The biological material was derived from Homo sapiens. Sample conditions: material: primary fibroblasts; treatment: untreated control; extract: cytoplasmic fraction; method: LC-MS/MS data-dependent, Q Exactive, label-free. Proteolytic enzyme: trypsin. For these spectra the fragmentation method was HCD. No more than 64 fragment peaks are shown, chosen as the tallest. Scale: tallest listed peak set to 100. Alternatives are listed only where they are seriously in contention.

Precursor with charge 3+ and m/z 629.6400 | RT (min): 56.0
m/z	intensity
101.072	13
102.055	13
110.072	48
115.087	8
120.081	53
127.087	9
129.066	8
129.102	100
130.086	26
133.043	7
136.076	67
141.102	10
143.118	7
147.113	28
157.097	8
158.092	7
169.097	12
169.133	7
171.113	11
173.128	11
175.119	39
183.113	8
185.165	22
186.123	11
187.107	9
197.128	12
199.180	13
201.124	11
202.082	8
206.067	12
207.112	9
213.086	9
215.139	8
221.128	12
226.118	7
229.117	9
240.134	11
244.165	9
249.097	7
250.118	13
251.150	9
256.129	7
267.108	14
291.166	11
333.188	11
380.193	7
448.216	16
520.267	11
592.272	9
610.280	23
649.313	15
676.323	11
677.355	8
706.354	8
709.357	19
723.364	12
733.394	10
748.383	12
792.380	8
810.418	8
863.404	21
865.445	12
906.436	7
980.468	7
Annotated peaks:
147.113	y1 +K
291.166	y3 +SG
520.267	y5 +TQ
649.313	y6 +E
748.383	y7 +V
863.404	y8 +D
810.418	y15++
267.108	b2 +HE
380.193	b3 +L
610.280	b5 +TE
723.364	b6 +I
129.102	y1-H2O
130.086	y1-NH3
186.123	y2-H2O
187.107	y2-NH3
249.097	b2-H2O
592.272	b5-H2O
792.380	b7-H2O
906.436	b8-H2O
101.072	imm. Q
102.055	imm. E
110.072	imm. H
Putative peptide: HELTEISNVDVETQSGK with an M+1 precursor 0.50 or HELTEISN(deam)VDVETQSGK 0.40
Source protein: Neuroblast differentiation-associated protein AHNAK (AHNAK, Q09666); Residues: 187-203; Protein's organism: Homo sapiens; Neutral mass: 1885.898 Da (M+1 peak)